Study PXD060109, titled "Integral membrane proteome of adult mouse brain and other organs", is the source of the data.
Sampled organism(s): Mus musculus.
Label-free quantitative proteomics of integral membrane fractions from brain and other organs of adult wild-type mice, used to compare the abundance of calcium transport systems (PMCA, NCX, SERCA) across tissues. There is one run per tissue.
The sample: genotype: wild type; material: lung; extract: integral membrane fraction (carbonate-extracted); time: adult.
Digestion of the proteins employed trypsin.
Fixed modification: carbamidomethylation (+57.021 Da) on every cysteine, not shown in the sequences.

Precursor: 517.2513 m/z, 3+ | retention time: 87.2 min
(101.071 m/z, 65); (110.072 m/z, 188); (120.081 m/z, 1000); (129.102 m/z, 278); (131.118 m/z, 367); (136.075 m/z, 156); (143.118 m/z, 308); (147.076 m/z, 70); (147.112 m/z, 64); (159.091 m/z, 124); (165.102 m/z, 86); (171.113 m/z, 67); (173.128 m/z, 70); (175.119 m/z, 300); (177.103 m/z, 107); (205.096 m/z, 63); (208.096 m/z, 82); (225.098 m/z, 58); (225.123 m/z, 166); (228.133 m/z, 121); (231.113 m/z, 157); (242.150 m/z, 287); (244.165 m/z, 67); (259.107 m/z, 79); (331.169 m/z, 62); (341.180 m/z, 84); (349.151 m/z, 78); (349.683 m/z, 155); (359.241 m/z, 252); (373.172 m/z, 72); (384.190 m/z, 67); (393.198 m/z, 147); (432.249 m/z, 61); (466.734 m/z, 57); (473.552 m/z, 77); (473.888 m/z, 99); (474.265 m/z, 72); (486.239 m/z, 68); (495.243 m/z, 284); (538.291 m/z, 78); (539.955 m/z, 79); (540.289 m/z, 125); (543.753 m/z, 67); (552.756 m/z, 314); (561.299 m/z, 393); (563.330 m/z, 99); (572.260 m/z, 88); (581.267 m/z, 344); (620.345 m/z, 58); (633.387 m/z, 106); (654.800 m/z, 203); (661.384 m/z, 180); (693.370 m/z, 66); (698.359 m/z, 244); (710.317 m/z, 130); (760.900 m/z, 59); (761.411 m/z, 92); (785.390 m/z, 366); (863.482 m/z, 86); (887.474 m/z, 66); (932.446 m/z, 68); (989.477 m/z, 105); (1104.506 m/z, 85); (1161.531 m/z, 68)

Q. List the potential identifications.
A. IQFGN[Deamidated]GFSHSDALR (confident, 99%)

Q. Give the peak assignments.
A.
175.119,y1
359.241,y3
474.265,y4
561.299,y5
698.359,y6
349.683,y6 2+
785.390,y7
393.198,y7 2+
466.734,y8 2+
989.477,y9
495.243,y9 2+
1104.506,y10
552.756,y10 2+
1161.531,y11
581.267,y11 2+
654.800,y12 2+
242.150,b2
384.190,y7-H2O 2+
486.239,y9-H2O 2+
543.753,y10-H2O 2+
572.260,y11-H2O 2+
710.317,y13-NH3 2+
225.123,b2-NH3
177.103,int(FG-CO)
205.096,int(FG)
225.098,int(SH)
101.071,Q immonium
110.072,H immonium
120.081,F immonium

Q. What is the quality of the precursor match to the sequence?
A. The deviation from the calculated m/z of 517.2513 is 0.0 ppm.

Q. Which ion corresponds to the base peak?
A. m/z 120.081 is due to F immonium, that is, the immonium ion of phenylalanine.